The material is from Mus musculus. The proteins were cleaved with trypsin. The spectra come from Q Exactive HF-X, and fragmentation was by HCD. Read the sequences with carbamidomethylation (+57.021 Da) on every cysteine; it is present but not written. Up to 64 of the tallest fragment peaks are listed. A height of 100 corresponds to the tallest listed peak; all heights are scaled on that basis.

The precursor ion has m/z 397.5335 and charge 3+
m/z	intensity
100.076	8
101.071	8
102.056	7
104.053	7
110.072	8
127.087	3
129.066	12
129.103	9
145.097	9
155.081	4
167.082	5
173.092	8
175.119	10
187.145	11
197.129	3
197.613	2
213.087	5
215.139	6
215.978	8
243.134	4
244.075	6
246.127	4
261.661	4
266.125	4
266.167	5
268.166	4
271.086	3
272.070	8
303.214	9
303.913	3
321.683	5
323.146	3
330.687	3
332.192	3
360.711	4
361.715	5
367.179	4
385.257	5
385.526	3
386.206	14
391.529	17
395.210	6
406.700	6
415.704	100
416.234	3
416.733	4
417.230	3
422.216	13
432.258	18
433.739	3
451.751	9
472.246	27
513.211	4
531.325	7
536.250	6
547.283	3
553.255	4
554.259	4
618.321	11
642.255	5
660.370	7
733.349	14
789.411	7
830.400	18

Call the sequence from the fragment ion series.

Converting the precursor at m/z 397.5335 (3+) to neutral mass gives 1189.579 Da.

y ions read from the C-terminal end; the starting point is water plus a proton (19.018):
y1 175.119: +156.101 = R
y2 303.214: +128.095 = K
y3 432.258: +129.044 = E
y4 531.325: +99.067 = V
y5 660.370: +129.045 = E
y6 789.411: +129.041 = E
End of the y ladder to MH+: 401.17 = a gap, left open

The steps fix [401.17]EEVEKR, where a mass stands for residues that they leave open.

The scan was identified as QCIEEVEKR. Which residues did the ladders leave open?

QC[Carbamidomethyl]I weighs 401.173, for the gap of 401.17.
Total: 1189.576 Da calculated, 1189.579 Da from the precursor.

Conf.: secure
Fragment annotation: 101.071 -> a1 | 102.056 -> imm(E) | 175.119 -> y1 | 266.167 -> y4^2 | 271.086 -> b2-H2O | 272.070 -> b2-NH3 | 303.214 -> y2 | 321.683 -> y5-H2O^2 | 330.687 -> y5^2 | 386.206 -> y6-H2O^2 | 391.529 -> p-H2O^3 | 395.210 -> y6^2 | 432.258 -> y3 | 451.751 -> y7^2 | 513.211 -> b4-H2O | 531.325 -> y4 | 642.255 -> b5-H2O | 660.370 -> y5 | 789.411 -> y6